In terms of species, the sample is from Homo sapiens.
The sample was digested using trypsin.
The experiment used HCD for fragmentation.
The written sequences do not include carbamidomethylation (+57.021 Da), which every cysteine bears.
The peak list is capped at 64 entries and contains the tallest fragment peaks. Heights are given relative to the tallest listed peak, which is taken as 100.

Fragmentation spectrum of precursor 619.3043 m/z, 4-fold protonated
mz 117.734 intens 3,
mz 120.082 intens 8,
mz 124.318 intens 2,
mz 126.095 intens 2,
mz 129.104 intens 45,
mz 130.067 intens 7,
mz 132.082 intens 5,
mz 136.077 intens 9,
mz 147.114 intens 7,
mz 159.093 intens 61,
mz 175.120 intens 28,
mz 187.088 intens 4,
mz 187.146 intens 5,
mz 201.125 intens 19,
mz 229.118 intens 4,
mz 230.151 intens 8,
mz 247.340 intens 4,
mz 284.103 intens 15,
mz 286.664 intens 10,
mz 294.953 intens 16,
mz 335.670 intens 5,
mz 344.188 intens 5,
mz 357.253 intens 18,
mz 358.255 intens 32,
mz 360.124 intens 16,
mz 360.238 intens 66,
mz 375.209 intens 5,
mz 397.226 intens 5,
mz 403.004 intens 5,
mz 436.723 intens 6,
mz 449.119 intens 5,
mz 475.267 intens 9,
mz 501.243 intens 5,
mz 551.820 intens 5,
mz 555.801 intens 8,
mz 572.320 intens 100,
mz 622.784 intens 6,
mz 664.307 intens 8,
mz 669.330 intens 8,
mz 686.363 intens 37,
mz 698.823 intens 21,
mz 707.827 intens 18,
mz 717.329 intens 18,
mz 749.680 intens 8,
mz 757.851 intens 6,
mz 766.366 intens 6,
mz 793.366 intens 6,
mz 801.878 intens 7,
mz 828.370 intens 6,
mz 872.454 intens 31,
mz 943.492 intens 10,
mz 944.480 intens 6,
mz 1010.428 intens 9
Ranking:
- TKMSQSHEDSLTSVAWNPDGKR - 90%
Formula: C103H164N32O37S
Monoisotopic mass: 2473.1656 Da
Precursor mass error: +9.1 ppm
Source protein: WD repeat-containing protein 26 (WDR26, Q9H7D7)
Position in protein: 439-460
Species: Homo sapiens
Precursor neutral mass: 2473.188 Da
Stretches of unproven order: T1-K2, M3-L11, T12-V14, G20-K21
Fragment annotation: 159.093: y4(3+), 175.120: y1, 201.125: int SL, 230.151: b2, 286.664: y5(2+), 360.238: y3, 436.723: y7(2+), 475.267: y4, 572.320: y5, 622.784: b11(2+), 664.307: b12-H2O(2+), 669.330: y6-NH3, 686.363: y6, 707.827: b13-H2O(2+), 757.851: b14-NH3(2+), 766.366: b14(2+), 793.366: b15-NH3(2+), 801.878: b15(2+), 872.454: y7, 943.492: y8